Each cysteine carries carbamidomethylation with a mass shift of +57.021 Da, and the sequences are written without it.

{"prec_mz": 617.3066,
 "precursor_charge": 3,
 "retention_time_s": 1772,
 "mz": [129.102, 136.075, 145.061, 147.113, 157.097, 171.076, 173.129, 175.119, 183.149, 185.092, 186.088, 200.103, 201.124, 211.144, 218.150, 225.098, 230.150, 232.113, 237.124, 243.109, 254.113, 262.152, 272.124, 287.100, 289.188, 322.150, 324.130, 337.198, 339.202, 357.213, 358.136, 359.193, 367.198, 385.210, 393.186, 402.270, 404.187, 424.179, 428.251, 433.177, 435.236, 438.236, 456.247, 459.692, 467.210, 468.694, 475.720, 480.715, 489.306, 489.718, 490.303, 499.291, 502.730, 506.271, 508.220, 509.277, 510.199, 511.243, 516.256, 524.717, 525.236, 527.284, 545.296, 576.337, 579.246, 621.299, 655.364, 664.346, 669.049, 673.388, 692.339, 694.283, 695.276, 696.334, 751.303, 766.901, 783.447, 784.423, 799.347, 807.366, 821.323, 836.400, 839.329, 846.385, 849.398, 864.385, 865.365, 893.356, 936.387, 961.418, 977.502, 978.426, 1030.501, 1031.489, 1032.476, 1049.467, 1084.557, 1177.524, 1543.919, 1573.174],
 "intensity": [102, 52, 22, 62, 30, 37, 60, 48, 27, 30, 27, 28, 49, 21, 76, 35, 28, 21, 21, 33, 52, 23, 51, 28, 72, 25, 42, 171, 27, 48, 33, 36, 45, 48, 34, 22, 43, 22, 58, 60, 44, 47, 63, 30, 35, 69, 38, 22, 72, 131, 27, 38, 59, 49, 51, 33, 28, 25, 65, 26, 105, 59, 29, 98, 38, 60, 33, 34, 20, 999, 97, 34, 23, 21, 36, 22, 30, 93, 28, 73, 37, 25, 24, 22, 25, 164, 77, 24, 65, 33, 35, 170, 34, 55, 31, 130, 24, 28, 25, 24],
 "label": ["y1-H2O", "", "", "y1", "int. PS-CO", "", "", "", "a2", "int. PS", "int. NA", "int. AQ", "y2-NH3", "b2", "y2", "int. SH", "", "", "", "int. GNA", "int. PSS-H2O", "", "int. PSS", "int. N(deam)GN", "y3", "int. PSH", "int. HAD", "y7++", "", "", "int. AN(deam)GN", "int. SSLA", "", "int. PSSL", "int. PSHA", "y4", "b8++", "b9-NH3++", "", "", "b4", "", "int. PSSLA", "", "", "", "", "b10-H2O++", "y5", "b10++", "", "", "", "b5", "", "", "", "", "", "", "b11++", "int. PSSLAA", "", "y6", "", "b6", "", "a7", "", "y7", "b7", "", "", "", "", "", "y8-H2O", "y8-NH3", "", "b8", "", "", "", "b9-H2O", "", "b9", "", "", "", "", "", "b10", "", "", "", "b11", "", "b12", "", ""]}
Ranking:
- LPSHADAN(deam)GNAQPSSLAAK, probability 0.99
Modified residues: deamidation on N8
Theoretical neutral mass: 1848.8966 Da
Precursor mass error: +0.7 ppm
Share of listed intensity explained: 66%
Cleavages seen: 16 of 18
Measured neutral mass: 1848.898 Da

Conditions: The sample was prepared from Sus scrofa domesticus. Experimental condition: material: decellularized heart extracellular matrix hydrogel. The digest was prepared with trypsin. Fragmentation by HCD; spectra measured on Q Exactive HF.